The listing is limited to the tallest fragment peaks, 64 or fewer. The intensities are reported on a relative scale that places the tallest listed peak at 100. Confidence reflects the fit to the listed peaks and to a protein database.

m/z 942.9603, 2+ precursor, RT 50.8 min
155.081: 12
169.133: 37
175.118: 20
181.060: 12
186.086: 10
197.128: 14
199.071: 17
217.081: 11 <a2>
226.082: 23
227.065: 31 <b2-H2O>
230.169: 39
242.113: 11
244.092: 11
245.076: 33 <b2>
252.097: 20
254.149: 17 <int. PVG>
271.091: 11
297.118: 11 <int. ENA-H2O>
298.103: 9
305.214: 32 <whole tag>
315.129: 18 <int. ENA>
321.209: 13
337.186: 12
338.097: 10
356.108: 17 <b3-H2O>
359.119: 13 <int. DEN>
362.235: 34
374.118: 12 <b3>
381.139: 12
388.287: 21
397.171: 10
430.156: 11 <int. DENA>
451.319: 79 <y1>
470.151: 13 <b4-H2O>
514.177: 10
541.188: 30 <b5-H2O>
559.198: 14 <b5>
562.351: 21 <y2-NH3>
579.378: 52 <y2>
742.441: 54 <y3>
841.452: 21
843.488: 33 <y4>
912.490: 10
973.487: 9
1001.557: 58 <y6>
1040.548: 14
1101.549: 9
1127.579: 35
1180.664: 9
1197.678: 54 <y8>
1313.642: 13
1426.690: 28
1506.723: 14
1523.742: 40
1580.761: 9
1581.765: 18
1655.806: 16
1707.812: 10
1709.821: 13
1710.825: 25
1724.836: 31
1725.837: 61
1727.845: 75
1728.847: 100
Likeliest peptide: EDENAEPVGTTYQK[+304.2071]
Match confidence: 0.99
Precursor mass error: -0.7 ppm | Measured neutral mass: 1883.906 Da | Residues whose order the peaks leave open: E1-D2, N4-A5, P7-V8, G9-T10

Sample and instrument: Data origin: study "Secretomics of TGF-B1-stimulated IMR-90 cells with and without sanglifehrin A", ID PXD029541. The sample analysed here came from Homo sapiens. Conditions of this sample: strain: IMR-90; material: lung fibroblast culture supernatant (secretome); method: TMT multiplexed, Orbitrap Fusion Lumos; extract: tryptic peptides. The protease used was trypsin.